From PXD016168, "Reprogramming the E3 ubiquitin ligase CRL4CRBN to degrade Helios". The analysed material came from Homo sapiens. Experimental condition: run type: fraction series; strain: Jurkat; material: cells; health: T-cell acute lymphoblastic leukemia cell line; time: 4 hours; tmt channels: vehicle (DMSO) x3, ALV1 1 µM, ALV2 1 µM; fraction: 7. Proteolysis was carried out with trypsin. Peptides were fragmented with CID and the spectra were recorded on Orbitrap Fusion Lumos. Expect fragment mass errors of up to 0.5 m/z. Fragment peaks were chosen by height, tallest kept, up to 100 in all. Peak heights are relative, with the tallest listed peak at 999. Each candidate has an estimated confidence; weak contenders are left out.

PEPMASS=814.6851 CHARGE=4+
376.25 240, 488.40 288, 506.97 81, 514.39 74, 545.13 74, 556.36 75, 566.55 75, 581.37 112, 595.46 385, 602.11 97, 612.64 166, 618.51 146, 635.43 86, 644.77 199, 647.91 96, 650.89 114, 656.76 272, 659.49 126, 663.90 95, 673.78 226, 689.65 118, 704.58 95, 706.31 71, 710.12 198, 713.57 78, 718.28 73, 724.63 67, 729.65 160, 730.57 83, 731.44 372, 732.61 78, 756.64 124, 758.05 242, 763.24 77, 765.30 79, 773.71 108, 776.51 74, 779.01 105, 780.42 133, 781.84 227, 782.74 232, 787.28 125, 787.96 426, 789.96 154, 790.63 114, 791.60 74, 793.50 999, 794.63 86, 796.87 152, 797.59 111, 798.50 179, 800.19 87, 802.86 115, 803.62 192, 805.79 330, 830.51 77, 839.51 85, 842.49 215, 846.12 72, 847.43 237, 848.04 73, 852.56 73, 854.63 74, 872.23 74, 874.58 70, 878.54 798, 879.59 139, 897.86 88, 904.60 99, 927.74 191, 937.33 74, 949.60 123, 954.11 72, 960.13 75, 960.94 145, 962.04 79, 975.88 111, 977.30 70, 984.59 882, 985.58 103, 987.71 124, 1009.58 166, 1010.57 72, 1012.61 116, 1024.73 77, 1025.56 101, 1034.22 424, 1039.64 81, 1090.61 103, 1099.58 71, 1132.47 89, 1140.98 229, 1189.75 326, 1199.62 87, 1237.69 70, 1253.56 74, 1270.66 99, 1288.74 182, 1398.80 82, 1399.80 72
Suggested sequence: [TMT6plex]-DVSSLFPDVVNC[Carbamidomethyl]M[Oxidation]QTDNLELK[TMT6plex]K[TMT6plex]
ID confidence: almost certain, 99%
Also possible: none in contention
Modified residues: a TMT 6/10/11-plex tag on the N-terminus, carbamidomethylation on C12, oxidation on M13, a TMT 6/10/11-plex tag on K21 and a TMT 6/10/11-plex tag on K22 | Molecular formula: C133[13C]12H238N31[15N]3O45S2 | Matched intensity: 40% | Backbone bonds with an ion: 12 of 21 | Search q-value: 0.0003 | Organism: Homo sapiens
Fragment annotation:
ion	m/z
y1+	376.25
y4++ or b7++	488.40
y5++	545.13
b9++	595.46
y6++	602.11
y7++	659.49
y8++	710.12
b5+	731.44
b5+ isotope	732.61
b12++	781.84
y16+++	793.50
b6+	878.54
b6+ isotope	879.59
y11++	927.74
y12++	984.59
y13++	1034.22
b8+	1090.61
b18++ or y15++	1140.98
y16++ or b9+	1189.75
b10+	1288.74